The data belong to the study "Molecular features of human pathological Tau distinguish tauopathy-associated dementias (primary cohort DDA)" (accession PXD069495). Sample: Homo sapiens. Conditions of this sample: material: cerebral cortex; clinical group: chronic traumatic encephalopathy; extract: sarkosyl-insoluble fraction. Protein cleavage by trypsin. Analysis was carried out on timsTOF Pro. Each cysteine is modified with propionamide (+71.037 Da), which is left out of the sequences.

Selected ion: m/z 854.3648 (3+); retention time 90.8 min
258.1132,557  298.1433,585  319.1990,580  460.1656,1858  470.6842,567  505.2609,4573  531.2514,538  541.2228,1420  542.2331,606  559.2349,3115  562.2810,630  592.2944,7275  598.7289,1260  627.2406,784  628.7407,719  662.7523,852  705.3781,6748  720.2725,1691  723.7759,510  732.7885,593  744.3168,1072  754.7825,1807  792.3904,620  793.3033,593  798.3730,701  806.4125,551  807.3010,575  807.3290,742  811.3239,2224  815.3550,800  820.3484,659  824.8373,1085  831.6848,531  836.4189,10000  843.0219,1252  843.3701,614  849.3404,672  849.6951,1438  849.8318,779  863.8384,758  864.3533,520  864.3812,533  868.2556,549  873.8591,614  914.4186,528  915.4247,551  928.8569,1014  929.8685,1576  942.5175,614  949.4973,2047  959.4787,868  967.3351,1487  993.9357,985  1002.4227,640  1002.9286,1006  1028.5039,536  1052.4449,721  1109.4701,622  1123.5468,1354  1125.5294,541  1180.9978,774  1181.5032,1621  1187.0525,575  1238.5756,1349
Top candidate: AEGSDVANAVLDGADCIMLSGETAK plus an iron(III) ion in place of three protons (+52.911 Da), site not determined
Estimated probability: 0.90
Alternatives: -
Organism: Homo sapiens
Matched peaks: y3+ (319.1990); b5+ (460.1656); y5+ (505.2609); b6-H2O+ (541.2228); b6+ (559.2349); y10++ (562.2810); y6+ (592.2944); y7+ (705.3781); b8+ (744.3168); b9+ (815.3550); y8+ (836.4189); y16++ (873.8591); b10+ (914.4186); b10+ isotope (915.4247); y9+ (949.4973); y10+ (1123.5468); y23++ (1180.9978); y23++ isotope (1181.5032); y11+ (1238.5756)